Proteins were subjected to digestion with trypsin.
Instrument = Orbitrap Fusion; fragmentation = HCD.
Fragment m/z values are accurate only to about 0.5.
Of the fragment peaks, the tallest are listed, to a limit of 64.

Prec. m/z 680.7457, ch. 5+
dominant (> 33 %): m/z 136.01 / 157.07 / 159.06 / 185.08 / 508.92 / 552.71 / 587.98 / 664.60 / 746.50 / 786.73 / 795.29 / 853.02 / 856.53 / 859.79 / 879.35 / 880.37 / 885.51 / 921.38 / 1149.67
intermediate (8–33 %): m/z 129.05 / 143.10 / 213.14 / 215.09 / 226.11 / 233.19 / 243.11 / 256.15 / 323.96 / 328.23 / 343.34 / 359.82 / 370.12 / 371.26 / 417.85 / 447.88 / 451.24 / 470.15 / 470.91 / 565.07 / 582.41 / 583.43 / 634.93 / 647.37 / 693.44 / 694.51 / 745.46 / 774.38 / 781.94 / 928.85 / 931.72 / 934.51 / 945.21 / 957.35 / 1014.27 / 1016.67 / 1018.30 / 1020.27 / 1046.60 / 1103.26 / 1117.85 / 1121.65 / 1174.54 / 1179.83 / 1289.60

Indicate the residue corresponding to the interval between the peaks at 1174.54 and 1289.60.
They sit 115.06 apart, and that matches aspartate (D) (residue mass 115.03).

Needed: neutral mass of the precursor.
(m/z − 1.00728) × 5 = 3398.692 Da.

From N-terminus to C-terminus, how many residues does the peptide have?
Peptide length = 28 residues.

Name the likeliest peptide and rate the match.
LKEIVYPSIDESHWLSNVDGTHWLEYIR - 0.99

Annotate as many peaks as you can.
136.01	immonium Y
885.51	y22+++
587.98	y9++
879.35	y6
157.07	y1-H2O
746.50	b6
159.06	immonium W
786.73	y19+++
508.92	y7++
693.44	y5
583.43	b5
945.21	y15++
1117.85	y8
1174.54	y9
1016.67	y7
451.24	y3
1289.60	y10
1121.65	y18++
343.34	a3

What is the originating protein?
Phosphatidylinositol-3-phosphate phosphatase MTMR1 (Mtmr1, Q9Z2C4), residues 391 to 418.

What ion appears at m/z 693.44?
The peak at m/z 693.44 belongs to y5, i.e. the last 5 residues (LEYIR), charge 1+.

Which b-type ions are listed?
b5 and b6.